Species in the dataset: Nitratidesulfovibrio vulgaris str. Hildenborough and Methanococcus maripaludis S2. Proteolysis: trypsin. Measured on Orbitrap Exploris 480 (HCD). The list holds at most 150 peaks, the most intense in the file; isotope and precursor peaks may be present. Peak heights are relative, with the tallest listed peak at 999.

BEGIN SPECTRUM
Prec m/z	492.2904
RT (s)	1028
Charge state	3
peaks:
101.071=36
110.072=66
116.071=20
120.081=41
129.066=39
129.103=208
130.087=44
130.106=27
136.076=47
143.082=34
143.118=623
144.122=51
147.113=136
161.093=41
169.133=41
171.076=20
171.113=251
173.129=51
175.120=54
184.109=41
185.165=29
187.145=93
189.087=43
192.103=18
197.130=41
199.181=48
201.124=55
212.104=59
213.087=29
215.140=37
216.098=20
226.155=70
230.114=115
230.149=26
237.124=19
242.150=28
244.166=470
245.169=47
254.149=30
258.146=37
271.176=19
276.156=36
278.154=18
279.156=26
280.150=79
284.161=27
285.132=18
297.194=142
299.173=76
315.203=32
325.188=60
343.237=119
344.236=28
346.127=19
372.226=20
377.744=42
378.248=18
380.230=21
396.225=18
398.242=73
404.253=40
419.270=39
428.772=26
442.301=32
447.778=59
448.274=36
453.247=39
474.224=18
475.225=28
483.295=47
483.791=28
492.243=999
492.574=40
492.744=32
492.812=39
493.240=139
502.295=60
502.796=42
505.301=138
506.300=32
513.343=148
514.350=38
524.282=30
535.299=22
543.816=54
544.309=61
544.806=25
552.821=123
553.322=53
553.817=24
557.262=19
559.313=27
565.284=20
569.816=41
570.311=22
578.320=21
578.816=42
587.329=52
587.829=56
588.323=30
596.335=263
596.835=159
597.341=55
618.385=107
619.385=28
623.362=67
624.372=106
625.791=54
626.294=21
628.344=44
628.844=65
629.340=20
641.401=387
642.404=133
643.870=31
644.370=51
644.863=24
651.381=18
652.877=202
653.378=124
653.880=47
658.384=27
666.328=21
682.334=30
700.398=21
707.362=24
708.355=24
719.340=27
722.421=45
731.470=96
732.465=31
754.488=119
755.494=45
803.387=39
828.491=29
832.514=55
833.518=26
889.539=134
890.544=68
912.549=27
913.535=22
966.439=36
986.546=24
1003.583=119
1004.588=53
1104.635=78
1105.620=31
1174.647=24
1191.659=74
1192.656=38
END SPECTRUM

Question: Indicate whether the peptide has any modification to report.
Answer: Nope.

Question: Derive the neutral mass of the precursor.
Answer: Evaluating 3 × (m/z − 1.00728) gives 1473.849 Da.

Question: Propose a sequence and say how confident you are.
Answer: AVISTNGTLITKEK [0.99]

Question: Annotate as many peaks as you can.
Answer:
mz,ion
129.103,y1-H2O
130.087,y1-NH3
130.106,y1-H2O isotope
143.118,a2
144.122,a2 isotope
147.113,y1
161.093,ST-CO internal
171.076,ST-H2O internal
171.113,b2
173.129,IS-CO internal
187.145,TL-CO internal
189.087,ST internal
197.130,TL-H2O internal
201.124,IS internal
215.140,TL internal
216.098,TN internal
230.149,TK internal
258.146,y2-H2O
276.156,y2
404.253,y3
502.295,y9++
502.796,y9++ isotope
505.301,y4
506.300,y4 isotope
543.816,y10-H2O++
544.309,y10-NH3++
544.806,y10-NH3++ isotope
552.821,y10++
553.322,y10++ isotope
587.329,y11-H2O++
587.829,y11-H2O++ isotope
596.335,y11++
596.835,y11++ isotope
597.341,y11++ 2nd isotope
618.385,y5
619.385,y5 isotope
643.870,y12-H2O++
644.370,y12-NH3++
652.877,y12++
653.378,y12++ isotope
653.880,y12++ 2nd isotope
731.470,y6
832.514,y7
833.518,y7 isotope
889.539,y8
890.544,y8 isotope
986.546,y9-NH3
1003.583,y9
1004.588,y9 isotope
1104.635,y10
1191.659,y11
1192.656,y11 isotope
Another precursor seems to contribute: AGTIQAVVPK (2+, m/z 492.30): b2 129.066, b3 230.114, y2 244.166, y3 343.237, y4 442.301, y5 513.343, y6 641.401, y7 754.488, y9 912.549